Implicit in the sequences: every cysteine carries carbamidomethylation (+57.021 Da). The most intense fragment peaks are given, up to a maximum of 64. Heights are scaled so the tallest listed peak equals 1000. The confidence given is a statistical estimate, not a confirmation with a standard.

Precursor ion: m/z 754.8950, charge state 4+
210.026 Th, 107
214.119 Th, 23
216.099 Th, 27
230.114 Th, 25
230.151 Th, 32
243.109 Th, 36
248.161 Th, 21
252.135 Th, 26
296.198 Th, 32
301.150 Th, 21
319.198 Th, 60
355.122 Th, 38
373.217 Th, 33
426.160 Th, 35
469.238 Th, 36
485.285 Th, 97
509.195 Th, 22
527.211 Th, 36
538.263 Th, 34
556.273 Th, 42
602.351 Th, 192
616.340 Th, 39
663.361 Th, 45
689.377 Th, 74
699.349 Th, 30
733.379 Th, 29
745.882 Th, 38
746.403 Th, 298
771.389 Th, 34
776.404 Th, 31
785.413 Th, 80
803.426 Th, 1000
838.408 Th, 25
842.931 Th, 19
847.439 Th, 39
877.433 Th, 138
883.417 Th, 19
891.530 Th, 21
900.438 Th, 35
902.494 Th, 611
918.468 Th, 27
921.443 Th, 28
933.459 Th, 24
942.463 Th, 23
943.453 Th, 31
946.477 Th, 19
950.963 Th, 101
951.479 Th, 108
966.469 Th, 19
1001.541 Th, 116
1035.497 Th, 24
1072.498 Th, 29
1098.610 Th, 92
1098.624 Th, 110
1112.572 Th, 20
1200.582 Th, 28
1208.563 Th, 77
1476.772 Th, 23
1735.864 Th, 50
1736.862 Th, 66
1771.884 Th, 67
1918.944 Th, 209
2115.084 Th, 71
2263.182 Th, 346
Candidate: QNEATKVETKPATQASSFPVVGGSPSVATK
Assignment confidence: fairly confident, 90%
Other contenders: none found
Mods: none
Molecular formula: C130H214N36O46
Theoretical neutral mass: 3015.5513 Da
Mass error: -0.1 ppm
Share of listed intensity explained: 68%
Bonds covered: 13 of 29
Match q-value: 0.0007
Protein: Nucleolar protein NET1 (NET1, P47035)
Taxon: Saccharomyces cerevisiae
Neutral mass: 3015.551 Da
Fragment ions: 248.161 y2 | 319.198 y3 | 602.351 y6 | 689.377 y7 | 746.403 y8 | 803.426 y9 | 902.494 y10 | 1098.610 y12 | 243.109 b2 | 771.389 b7 | 900.438 b8 | 842.931 b16++ | 1771.884 b17 | 1918.944 b18 | 2115.084 b20 | 230.151 y2-H2O | 785.413 y9-H2O | 355.122 b3-NH3 | 426.160 b4-NH3 | 527.211 b5-NH3 | 883.417 b8-NH3 | 1112.572 b10-NH3 | 877.433 b17-H2O++ | 950.963 b18-H2O++ | 951.479 b18-NH3++ | 214.119 VGG internal | 230.114 TQ internal | 296.198 PVV internal | 301.150 ATQ internal | 469.238 PATQA internal | 556.273 PATQAS internal

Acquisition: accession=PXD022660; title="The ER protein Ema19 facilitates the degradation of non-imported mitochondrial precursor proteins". The study covers Chlamydomonas reinhardtii and Saccharomyces cerevisiae. Recorded for this sample: material: cell lysate; medium: full medium with 2% glucose; extract: GFP-Trap co-immunoprecipitation, on-bead tryptic digest. Peptides were generated by digestion with trypsin. Note that the instrument was Q Exactive HF. The software merged each recognised isotope cluster into one peak at charge 1.